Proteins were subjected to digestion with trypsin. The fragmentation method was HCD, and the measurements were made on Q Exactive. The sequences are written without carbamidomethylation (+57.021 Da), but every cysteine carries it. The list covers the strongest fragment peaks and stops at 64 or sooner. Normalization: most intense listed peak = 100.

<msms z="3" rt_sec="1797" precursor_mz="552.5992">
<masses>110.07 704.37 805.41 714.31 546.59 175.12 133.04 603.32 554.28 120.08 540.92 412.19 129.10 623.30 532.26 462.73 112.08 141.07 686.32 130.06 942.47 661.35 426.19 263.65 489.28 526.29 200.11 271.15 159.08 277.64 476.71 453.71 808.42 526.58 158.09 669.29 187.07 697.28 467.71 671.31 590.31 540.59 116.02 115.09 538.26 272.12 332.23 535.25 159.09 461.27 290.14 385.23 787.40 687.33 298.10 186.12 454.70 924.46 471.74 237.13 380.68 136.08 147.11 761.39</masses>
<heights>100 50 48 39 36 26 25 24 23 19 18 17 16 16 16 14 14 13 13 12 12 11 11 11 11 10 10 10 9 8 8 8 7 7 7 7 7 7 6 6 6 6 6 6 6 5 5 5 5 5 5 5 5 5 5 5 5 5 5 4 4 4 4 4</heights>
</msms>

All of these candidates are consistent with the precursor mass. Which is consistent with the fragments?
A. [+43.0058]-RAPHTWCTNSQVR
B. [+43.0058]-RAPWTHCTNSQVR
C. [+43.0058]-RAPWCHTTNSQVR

C; [+43.0058]-RAPWCHTTNSQVR. Count of matched b and y ions: 7 for A, 9 for B and 14 for C.

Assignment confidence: 0.85
Labelled peaks:
  110.07 Imm-H
  133.04 Imm-C(cam)
  158.09 y(1)-NH3
  159.09 Imm-W
  175.12 y(1)
  200.11 b(1)
  271.15 b(2)
  277.64 b(4) 2+
  298.10 int CH
  426.19 b(6) 2+
  462.73 y(8)-H2O 2+
  467.71 b(7)-H2O 2+
  471.74 y(8) 2+
  476.71 b(7) 2+
  489.28 y(4)
  546.59 parent-H2O 3+
  554.28 b(4)
  603.32 y(5)
  686.32 a(5)
  697.28 b(5)-NH3
  704.37 y(6)
  714.31 b(5)
  787.40 y(7)-H2O
  805.41 y(7)
  924.46 y(8)-H2O
  942.47 y(8)